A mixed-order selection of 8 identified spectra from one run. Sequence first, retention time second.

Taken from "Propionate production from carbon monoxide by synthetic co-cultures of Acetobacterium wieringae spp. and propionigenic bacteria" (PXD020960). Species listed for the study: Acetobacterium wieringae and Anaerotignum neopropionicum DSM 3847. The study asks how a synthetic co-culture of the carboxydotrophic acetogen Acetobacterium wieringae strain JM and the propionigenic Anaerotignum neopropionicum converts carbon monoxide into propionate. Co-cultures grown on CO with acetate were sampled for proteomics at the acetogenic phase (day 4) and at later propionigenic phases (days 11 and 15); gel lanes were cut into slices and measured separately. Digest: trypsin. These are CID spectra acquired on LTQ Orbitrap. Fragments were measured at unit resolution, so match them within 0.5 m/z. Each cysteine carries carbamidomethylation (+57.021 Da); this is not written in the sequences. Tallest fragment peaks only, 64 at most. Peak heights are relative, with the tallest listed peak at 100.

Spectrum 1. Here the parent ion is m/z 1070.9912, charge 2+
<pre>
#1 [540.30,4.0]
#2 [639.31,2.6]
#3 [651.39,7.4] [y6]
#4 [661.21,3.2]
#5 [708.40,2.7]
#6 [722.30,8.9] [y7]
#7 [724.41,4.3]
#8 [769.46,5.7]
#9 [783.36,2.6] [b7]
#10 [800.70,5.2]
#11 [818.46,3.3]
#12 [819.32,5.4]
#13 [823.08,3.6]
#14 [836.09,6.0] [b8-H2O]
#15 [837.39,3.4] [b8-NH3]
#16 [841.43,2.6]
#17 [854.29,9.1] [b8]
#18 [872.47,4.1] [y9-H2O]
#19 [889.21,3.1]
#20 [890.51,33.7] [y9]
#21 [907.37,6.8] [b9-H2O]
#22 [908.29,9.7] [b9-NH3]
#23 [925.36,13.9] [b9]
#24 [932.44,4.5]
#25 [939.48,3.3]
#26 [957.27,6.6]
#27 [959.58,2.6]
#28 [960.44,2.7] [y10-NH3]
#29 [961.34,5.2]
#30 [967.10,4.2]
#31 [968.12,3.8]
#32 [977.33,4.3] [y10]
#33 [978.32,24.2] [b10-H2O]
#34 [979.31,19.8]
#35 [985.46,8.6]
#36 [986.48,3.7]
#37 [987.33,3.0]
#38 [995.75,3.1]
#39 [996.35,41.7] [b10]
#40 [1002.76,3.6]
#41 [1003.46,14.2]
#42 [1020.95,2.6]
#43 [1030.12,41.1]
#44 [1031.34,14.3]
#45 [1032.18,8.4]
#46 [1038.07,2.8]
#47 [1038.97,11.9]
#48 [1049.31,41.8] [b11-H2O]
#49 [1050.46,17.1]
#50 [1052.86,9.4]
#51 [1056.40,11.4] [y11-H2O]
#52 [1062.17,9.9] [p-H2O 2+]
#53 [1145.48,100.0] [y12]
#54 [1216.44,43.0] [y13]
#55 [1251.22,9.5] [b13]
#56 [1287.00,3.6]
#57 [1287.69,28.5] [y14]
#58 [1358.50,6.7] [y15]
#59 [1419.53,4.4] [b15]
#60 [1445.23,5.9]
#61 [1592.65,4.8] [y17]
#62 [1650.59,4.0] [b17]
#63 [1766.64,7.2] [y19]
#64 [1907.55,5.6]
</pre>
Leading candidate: QVM[Oxidation]SSM[Oxidation]SAAAAPSPAACGTVSK
Confidence in the match: very high
Eluted at 15.4 min

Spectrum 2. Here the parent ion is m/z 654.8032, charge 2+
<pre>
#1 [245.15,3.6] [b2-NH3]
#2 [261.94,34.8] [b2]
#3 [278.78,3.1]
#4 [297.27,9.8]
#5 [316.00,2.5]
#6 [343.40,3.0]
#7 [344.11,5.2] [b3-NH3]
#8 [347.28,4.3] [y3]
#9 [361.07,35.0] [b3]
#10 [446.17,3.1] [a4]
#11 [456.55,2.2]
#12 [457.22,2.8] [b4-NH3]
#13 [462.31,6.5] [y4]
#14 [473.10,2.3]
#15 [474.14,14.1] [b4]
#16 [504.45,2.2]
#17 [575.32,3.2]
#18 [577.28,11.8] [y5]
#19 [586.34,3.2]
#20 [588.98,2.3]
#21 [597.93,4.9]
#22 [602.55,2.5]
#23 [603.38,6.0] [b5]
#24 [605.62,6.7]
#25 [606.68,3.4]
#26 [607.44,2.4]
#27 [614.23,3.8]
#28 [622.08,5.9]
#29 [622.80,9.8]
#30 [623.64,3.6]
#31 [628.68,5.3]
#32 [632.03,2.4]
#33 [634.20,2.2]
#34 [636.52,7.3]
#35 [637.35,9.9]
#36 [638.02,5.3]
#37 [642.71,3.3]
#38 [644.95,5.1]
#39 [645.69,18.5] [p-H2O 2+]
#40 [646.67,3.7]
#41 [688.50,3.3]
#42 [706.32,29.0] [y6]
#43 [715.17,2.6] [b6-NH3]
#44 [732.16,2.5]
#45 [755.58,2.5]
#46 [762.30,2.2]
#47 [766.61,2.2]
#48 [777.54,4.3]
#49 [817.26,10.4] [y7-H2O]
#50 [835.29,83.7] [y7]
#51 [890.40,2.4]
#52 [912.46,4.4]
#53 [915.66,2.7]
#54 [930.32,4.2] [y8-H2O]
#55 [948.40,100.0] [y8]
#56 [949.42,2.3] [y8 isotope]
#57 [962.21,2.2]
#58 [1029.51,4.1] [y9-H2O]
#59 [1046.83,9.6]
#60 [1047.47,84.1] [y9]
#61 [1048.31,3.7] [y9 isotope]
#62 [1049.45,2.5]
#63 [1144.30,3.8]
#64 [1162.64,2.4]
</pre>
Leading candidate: NM[Oxidation]VLEEDDSLK
Confidence in the match: very high
Eluted at 21.5 min

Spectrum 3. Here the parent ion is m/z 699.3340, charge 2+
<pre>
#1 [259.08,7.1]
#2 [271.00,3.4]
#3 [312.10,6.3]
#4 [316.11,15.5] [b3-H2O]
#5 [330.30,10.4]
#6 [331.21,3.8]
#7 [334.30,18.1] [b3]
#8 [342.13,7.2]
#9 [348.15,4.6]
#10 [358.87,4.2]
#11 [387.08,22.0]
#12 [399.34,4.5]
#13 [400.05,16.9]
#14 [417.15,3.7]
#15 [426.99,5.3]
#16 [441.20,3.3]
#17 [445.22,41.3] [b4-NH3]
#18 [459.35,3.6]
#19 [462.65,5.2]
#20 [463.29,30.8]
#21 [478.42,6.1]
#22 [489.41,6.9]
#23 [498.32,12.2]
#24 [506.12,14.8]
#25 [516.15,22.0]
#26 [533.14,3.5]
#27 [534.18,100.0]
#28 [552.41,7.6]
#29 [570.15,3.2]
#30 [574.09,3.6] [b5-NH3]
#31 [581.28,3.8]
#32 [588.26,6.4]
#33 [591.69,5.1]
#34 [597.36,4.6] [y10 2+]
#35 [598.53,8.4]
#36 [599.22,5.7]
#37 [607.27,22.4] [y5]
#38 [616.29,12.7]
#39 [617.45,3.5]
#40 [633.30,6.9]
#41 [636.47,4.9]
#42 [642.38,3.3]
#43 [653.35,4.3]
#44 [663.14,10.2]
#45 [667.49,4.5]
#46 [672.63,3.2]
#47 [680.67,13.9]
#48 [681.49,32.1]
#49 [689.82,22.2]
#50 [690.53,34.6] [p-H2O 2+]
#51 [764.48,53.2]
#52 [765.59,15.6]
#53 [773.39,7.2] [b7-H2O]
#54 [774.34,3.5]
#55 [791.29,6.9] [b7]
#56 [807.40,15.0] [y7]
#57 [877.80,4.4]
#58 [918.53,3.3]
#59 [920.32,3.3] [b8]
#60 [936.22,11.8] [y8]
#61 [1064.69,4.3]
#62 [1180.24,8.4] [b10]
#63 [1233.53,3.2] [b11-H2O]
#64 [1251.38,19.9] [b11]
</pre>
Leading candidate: GFEQETVEM[Oxidation]LAK
Confidence in the match: very high
Eluted at 30.8 min

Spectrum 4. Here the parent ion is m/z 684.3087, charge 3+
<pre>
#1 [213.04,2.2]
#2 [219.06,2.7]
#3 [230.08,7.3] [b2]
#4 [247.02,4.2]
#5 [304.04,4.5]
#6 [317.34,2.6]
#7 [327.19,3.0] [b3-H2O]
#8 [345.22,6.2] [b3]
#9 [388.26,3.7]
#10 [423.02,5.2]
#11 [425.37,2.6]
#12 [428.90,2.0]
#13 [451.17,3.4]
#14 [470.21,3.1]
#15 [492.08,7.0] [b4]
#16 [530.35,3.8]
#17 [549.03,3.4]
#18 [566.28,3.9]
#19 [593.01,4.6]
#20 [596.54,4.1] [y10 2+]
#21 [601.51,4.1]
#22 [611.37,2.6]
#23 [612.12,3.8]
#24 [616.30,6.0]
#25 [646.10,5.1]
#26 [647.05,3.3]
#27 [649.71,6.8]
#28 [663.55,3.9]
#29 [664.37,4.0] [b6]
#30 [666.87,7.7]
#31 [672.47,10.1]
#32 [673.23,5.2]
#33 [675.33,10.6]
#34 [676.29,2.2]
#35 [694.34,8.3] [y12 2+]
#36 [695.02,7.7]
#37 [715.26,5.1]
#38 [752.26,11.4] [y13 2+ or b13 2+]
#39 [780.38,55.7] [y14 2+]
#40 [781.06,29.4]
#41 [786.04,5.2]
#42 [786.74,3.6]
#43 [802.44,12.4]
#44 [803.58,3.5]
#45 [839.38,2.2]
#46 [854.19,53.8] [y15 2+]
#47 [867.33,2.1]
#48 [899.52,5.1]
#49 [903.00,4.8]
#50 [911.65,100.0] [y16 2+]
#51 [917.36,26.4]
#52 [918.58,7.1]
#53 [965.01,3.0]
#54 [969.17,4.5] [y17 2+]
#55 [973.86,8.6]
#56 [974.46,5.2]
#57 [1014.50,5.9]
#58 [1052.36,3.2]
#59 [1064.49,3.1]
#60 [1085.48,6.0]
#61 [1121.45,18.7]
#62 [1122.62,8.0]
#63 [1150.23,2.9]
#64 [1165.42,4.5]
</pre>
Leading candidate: NDDFGDPVINDYHAIAM[Oxidation]K
Confidence in the match: very high
Eluted at 33.8 min

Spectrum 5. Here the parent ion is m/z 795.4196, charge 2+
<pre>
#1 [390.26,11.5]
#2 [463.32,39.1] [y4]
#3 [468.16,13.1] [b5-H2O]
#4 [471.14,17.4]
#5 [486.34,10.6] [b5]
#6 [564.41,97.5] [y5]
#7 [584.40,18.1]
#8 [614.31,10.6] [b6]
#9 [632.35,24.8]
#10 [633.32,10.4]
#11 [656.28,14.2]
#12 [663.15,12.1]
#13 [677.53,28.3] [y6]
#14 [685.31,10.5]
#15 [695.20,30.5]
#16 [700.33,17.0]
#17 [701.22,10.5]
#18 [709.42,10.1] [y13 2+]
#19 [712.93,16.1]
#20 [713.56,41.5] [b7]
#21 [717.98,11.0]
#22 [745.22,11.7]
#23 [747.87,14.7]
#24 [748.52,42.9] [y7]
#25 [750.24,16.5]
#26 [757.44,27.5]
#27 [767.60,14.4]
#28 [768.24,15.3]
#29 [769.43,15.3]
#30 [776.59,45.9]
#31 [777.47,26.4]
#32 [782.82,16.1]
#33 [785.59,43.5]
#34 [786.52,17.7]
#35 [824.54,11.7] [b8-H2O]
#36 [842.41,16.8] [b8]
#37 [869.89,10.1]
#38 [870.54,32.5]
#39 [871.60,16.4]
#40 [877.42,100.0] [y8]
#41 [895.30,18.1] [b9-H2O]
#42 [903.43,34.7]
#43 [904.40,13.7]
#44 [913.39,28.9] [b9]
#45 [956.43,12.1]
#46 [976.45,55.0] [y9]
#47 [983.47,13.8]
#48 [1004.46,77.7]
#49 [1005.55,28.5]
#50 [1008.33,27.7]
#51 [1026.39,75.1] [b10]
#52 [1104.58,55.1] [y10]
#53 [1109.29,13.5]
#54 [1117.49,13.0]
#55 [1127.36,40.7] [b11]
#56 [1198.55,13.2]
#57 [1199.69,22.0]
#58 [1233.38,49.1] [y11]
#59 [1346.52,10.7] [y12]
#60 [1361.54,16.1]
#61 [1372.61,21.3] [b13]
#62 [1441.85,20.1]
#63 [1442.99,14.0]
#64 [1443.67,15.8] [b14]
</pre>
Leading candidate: TAALEQVEAITNMAK
Confidence in the match: very high
Eluted at 40.2 min

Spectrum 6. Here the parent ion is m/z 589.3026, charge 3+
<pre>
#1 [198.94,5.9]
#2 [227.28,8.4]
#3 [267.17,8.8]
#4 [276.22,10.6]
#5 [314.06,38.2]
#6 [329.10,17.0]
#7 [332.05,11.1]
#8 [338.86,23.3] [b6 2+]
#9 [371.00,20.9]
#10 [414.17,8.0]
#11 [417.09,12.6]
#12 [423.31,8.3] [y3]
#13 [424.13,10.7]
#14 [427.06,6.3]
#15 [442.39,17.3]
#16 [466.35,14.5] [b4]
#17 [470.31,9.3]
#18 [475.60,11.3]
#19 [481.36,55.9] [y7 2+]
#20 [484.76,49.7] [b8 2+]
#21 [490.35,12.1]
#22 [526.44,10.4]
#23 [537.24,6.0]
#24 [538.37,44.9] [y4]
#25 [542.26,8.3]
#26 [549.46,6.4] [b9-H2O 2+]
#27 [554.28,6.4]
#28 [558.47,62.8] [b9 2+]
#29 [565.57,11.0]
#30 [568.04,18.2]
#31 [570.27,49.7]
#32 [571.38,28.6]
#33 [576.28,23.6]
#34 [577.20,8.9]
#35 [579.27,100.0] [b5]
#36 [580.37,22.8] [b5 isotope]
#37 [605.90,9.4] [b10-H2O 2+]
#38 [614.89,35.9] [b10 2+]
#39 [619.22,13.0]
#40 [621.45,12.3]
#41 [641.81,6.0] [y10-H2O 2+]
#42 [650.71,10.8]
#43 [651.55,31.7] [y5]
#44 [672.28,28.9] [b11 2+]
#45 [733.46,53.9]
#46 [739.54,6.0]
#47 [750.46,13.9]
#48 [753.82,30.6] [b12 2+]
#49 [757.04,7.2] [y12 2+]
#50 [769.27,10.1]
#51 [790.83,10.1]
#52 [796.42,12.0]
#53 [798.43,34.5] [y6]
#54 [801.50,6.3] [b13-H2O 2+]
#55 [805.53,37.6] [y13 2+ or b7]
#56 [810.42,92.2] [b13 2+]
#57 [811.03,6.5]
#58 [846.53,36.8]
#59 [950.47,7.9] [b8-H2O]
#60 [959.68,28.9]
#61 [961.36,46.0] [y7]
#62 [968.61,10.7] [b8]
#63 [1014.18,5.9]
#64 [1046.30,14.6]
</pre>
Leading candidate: RPPDLPEYM[Oxidation]IDYIK
Confidence in the match: very high
Eluted at 33.5 min

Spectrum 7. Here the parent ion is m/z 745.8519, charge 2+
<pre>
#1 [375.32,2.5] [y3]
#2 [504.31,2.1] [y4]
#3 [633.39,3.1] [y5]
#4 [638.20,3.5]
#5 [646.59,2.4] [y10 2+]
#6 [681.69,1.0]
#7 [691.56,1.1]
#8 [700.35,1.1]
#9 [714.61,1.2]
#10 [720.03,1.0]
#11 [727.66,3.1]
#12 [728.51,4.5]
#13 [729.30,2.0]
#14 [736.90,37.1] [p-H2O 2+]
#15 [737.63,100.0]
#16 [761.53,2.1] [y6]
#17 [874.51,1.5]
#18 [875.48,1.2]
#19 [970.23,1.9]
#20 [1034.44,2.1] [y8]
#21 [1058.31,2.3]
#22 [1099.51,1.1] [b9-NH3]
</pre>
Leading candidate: QAQECLKEEAER
Confidence in the match: very high
Eluted at 13.8 min

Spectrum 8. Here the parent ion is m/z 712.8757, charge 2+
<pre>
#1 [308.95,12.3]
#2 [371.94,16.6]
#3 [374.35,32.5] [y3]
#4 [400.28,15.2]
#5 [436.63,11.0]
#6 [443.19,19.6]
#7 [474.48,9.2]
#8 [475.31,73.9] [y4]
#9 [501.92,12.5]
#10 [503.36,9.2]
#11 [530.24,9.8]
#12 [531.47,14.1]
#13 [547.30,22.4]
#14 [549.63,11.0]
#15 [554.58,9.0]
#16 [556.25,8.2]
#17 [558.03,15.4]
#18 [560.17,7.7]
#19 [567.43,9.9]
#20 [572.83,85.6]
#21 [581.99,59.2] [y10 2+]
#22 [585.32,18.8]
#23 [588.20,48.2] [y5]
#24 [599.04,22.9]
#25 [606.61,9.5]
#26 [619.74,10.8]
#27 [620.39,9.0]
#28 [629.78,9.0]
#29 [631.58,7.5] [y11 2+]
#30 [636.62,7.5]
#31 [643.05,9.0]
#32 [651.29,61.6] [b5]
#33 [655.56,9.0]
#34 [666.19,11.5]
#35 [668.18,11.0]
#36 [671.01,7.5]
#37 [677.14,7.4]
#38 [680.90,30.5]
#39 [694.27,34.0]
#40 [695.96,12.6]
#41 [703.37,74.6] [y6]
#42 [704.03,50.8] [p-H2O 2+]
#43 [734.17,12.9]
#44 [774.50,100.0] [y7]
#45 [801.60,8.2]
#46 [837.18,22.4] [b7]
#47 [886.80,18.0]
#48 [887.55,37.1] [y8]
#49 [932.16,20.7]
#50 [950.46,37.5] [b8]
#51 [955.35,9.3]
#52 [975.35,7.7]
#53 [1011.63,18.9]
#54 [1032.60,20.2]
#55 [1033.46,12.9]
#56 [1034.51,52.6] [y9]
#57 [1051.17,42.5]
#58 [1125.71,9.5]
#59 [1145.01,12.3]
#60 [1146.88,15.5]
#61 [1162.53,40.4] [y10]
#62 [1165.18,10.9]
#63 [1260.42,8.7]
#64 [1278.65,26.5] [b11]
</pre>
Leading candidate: YVQM[Oxidation]LADITNLK
Confidence in the match: very high
Eluted at 33.7 min